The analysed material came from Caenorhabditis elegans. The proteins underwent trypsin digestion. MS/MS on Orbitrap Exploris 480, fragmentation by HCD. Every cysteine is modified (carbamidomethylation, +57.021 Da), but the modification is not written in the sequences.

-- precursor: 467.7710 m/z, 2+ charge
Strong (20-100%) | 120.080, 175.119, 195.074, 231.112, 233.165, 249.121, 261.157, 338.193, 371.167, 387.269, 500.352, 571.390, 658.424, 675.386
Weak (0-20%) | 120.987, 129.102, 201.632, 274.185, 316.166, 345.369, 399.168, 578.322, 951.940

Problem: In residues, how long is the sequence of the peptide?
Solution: 8 amino acid residues.

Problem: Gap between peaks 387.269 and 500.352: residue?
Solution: The difference is 113.083, which corresponds to leucine or isoleucine (L/I), residue mass 113.084.

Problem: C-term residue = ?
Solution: Arginine [R].

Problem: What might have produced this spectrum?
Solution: EFSAILVR
Confidence: near certain

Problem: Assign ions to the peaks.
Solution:
658.424: y6
120.080: imm(F)
387.269: y3
500.352: y4
249.121: a2
175.119: y1
571.390: y5
274.185: y2

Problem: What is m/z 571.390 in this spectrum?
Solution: That's y5 at m/z 571.390, in other words the last 5 residues (AILVR), charge 1+.

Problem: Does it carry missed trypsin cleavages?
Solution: Zero missed sites.